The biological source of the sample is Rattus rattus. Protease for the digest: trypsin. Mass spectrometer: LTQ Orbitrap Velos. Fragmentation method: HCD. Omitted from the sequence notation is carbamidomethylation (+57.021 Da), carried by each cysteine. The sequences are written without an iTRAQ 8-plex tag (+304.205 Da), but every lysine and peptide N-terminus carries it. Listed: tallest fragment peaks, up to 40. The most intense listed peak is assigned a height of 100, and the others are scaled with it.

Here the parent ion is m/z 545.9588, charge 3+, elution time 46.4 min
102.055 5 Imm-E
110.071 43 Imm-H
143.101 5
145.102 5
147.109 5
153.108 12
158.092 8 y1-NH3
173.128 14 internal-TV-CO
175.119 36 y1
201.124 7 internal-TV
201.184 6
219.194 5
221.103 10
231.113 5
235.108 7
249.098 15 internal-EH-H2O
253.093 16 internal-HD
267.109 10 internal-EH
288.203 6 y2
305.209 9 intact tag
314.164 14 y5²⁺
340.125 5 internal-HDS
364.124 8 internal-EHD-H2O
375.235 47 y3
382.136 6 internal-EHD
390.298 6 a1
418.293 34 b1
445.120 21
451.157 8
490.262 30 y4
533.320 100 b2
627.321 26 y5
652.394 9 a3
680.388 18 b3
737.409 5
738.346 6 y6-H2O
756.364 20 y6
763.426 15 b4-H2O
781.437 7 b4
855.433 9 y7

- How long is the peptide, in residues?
  Peptide length = 11 residues.

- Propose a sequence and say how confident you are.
  - LDFTVEHDSLR (0.99)

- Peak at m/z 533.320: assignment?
  It is b2 at m/z 533.320: the first 2 residues (LD), charge 1+.

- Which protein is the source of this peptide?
  Nodal modulator 1 (Nomo1, D3ZSA9, Rattus norvegicus), residues 301 to 311.

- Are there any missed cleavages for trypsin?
  None.